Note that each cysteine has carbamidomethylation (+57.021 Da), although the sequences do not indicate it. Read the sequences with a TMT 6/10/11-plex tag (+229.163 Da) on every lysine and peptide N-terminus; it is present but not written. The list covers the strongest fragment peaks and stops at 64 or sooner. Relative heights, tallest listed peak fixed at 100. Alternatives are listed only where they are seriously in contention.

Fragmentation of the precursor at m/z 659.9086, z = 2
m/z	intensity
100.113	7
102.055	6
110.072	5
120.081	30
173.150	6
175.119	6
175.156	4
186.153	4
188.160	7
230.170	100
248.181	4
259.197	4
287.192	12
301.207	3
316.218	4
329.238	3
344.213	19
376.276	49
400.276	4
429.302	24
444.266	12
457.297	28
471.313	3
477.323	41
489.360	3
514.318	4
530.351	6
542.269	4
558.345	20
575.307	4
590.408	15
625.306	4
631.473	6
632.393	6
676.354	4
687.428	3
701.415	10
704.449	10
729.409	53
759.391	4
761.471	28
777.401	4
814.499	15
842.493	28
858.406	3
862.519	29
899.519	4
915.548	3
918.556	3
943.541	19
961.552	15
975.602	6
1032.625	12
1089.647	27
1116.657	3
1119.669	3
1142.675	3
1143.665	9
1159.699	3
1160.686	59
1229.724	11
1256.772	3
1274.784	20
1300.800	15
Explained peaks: 376.276 (y1), 477.323 (y2), 590.408 (y3), 704.449 (y4), 761.471 (y5), 862.519 (y6), 975.602 (y7), 1032.625 (y8), 287.192 (b1), 344.213 (b2), 457.297 (b3), 558.345 (b4), 729.409 (b6), 842.493 (b7), 943.541 (b8), 687.428 (y4-NH3), 259.197 (a1), 316.218 (a2), 429.302 (a3), 530.351 (a4), 701.415 (a6), 814.499 (a7), 915.548 (a8), 230.170 (whole tag)
Potential peptides: {"GGLTGNITK": "99%"}
Elemental formula: C52[13C]8H105N13[15N]2O17; Calculated mass: 1317.8022 Da; Precursor mass error: +0.3 ppm; Explained intensity: 62%; Bonds covered: 8 of 8; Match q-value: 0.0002; Source protein: Uncharacterized leukocidin-like protein 1 (SAV2004, Q99SN8); Protein's organism: Staphylococcus aureus; Observed mass: 1317.803 Da; Residues whose order the peaks leave open: none

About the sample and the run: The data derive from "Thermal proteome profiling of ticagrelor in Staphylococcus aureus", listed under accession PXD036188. Origin (species): Staphylococcus aureus. Cells or lysate treated with ticagrelor doses, heated across a temperature range; soluble protein collected, processed by modified SP3, trypsin-digested, TMT-labelled, analysed by shotgun LC-MS/MS on a Q Exactive Orbitrap. Proteins were cut into peptides with trypsin. The mass spectrometer was Q Exactive.